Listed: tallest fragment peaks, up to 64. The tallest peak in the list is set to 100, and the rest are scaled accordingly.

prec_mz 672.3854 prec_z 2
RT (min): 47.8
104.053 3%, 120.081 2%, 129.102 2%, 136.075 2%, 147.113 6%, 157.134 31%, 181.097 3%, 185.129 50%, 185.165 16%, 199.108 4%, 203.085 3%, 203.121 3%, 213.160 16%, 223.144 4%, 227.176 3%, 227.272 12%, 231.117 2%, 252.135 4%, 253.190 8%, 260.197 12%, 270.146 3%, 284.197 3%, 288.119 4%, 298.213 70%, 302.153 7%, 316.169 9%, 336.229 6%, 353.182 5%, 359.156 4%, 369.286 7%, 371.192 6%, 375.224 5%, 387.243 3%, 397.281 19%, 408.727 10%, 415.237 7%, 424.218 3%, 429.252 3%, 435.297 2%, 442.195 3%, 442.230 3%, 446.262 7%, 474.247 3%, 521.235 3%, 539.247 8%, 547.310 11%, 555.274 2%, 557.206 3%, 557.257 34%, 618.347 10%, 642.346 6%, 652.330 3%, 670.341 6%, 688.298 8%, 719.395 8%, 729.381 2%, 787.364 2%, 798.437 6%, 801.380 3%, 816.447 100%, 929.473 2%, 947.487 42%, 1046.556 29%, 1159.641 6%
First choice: ALIVMPTATADIK
ID confidence: 0.99
Runners-up: none
Modified residues: none; Monoisotopic mass: 1342.7530 Da; Explained intensity: 81%; Bonds covered: 11 of 12; Residues whose order the peaks leave open: A1-L2
Peak identities: 104.053 immonium M, 129.102 y1-H2O, 147.113 y1, 157.134 a2, 181.097 int PT-H2O, 185.129 b2, 185.165 int IV-CO, 199.108 int PT, 203.121 int VM-CO, 213.160 int IV, 227.176 int LI, 231.117 int VM, 252.135 int PTA-H2O, 260.197 y2, 270.146 int PTA, 288.119 int TAD, 298.213 b3, 359.156 int ATAD, 369.286 a4, 371.192 int PTAT, 375.224 y3, 397.281 b4, 408.727 y8²⁺, 442.230 int PTATA, 446.262 y4, 474.247 y9²⁺, 547.310 y5, 557.257 int PTATAD, 618.347 y6, 719.395 y7, 798.437 y8-H2O, 816.447 y8, 929.473 y9-H2O, 947.487 y9, 1046.556 y10, 1159.641 y11

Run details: The digest was prepared with trypsin. The spectra were recorded with HCD fragmentation.